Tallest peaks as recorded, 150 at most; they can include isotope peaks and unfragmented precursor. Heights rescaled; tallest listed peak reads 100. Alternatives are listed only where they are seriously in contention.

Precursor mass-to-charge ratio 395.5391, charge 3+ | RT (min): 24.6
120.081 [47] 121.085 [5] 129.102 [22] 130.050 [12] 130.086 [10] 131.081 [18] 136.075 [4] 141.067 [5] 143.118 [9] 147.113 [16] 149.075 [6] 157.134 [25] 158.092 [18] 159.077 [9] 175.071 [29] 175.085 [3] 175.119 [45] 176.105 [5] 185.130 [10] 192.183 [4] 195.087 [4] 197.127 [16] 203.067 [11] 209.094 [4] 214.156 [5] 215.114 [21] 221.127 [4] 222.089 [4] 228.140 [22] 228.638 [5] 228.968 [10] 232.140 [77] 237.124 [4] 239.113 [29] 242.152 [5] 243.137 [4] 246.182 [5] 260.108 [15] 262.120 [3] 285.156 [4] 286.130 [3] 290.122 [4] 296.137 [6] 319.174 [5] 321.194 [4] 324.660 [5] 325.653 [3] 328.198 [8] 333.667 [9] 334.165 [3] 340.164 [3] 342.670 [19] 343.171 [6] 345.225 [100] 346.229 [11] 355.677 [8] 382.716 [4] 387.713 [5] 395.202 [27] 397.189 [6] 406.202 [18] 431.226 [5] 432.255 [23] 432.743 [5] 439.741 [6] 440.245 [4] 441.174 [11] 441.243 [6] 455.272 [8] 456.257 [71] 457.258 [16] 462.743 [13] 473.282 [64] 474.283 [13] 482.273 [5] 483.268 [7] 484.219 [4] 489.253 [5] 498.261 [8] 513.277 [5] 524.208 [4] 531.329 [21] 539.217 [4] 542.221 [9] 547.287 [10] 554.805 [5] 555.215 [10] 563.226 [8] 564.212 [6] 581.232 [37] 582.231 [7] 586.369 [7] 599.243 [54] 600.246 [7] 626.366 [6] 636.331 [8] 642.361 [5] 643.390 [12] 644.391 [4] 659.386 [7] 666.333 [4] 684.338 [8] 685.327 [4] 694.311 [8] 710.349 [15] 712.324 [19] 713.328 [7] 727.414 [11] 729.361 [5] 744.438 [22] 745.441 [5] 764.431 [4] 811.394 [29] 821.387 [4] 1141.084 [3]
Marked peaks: 345.225: y3, 232.140: y2, 456.257: y4-NH3, 473.282: y4, 599.243: b6, 175.119: y1, 581.232: b6-H2O, 175.071: a2, 239.113: TH internal, 744.438: y7, 215.114: y2-NH3, 712.324: b7, 131.081: TG-CO internal, 158.092: y1-NH3, 457.258: y4-NH3 iso1, 474.283: y4 iso1, 643.390: y6, 727.414: y7-NH3, 203.067: b2, 441.174: b4, 346.229: y3 iso1, 159.077: TG internal, 542.221: b5, 455.272: y4-H2O, 328.198: y3-NH3, 694.311: b7-H2O, 586.369: y5, 600.246: b6 iso1, 483.268: y9-NH3++, 713.328: b7 iso1, 582.231: b6-H2O iso1, 626.366: y6-NH3, 296.137: HTG internal, 745.441: y7 iso1, 242.152: IQ internal, 432.743: y8-NH3++, 214.156: IQ-CO internal, 141.067: TG-H2O internal, 644.391: y6 iso1, 524.208: b5-H2O, 340.164: THT internal
Plausible peptides:
1) DSTHTGIQLGR: firm
Formula: C48H81N17O18
Precursor neutral mass: 1183.595 Da
Stretches of unproven order: D1-S2, T3-H4

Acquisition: Sample details: organism: Metallosphaera javensis; material: whole cells; treatment: none (host monoculture). The proteins were cleaved with trypsin. Instrument: Orbitrap Exploris 480, HCD.